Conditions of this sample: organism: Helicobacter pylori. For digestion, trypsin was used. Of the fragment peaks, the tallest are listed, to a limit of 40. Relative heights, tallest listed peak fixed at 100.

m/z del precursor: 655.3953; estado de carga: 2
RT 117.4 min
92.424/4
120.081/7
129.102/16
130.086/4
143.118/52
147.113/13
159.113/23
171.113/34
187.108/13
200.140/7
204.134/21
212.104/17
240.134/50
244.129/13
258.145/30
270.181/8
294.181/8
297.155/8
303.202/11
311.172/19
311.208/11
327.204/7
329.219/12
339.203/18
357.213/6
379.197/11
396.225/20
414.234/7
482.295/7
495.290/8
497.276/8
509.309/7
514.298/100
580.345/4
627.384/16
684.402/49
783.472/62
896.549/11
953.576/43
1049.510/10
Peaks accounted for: y1 +K at 147.113 | y2 +G at 204.134 | y3 +V at 303.202 | y5 +PN at 514.298 | y6 +L at 627.384 | y7 +G at 684.402 | y8 +V at 783.472 | y9 +I at 896.549 | y10 +G at 953.576 | b2 +GL at 171.113 | b3 +S at 258.145 | b4 +V at 357.213 | b5 +G at 414.234 | y1-H2O at 129.102 | y1-NH3 at 130.086 | y2-NH3 at 187.108 | y5-NH3 at 497.276 | b3-H2O at 240.134 | b4-H2O at 339.203 | b5-H2O at 396.225 | b6-H2O at 509.309 | a2 at 143.118 | a4 at 329.219 | int(PN) at 212.104 | int(SVG) at 244.129 | int(VGI) at 270.181 | int(PNV) at 311.172 | int(GIVG) at 327.204
Proposed sequence: GLSVGIVGLPNVGK
Probability: 0.99
Calculated monoisotopic mass: 1308.7765 Da | Mass error: -0.4 ppm | Backbone bonds with an ion: 11 of 13 | Neutral mass: 1308.776 Da | Residues the ladder does not order: G1-L2, P10-N11